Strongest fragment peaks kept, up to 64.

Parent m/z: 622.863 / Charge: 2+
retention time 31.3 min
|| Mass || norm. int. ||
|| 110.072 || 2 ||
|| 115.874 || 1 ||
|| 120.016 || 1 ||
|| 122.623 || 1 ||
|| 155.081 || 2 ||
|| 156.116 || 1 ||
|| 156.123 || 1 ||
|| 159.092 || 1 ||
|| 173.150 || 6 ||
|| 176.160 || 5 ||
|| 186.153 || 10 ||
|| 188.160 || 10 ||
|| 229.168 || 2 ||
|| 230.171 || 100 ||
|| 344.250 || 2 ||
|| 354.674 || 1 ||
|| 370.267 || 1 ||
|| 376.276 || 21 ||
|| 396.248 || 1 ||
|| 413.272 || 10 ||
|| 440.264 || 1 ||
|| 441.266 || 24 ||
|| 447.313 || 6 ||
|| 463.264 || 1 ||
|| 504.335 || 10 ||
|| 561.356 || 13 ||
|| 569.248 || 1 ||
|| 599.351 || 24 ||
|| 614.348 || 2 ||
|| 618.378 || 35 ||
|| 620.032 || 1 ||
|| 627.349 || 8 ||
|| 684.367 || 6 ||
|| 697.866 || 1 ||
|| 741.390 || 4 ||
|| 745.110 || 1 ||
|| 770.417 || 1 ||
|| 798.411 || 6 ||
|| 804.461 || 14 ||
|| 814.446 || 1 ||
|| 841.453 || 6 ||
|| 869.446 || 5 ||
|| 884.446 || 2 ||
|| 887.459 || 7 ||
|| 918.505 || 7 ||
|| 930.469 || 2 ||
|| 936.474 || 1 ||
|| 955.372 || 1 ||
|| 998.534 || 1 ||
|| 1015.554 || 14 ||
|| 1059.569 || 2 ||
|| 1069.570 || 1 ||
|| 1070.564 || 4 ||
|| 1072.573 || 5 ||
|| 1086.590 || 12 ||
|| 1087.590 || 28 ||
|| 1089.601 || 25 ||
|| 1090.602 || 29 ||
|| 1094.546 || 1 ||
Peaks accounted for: 376.276 is y1 +K[+229.1629], 447.313 is y2 +A, 504.335 is y3 +G, 561.356 is y4 +G, 618.378 is y5 +G, 804.461 is y6 +W, 918.505 is y7 +N, 441.266 is b2 +[+229.1629]-PN, 627.349 is b3 +W, 684.367 is b4 +G, 741.390 is b5 +G, 798.411 is b6 +G, 869.446 is b7 +A, 413.272 is a2, 599.351 is a3, 770.417 is a6, 841.453 is a7, 614.348 is prec-NH3(2+), 159.092 is immonium W, 230.171 is intact tag
Leading candidate: [+229.1629]-PNWGGGAK[+229.1629] (prob. 0.99)
PTMs: a TMT 6/10/11-plex tag on the N-terminus and a TMT 6/10/11-plex tag on K8
Theoretical neutral mass: 1243.7079 Da
Intensity explained: 62%
Backbone bonds with an ion: 7 of 7
Source protein: Cysteine and glycine-rich protein 3 (Csrp3, P50462)
Location: 2-9
Observed mass: 1243.711 Da
Order not fixed by the main ion series: none

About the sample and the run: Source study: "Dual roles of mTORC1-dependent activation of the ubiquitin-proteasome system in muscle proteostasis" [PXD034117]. The sample analysed here came from Mus musculus. Recorded for this sample: material: skeletal muscle. For digestion, trypsin was used. The experiment used Q Exactive HF as its mass spectrometer.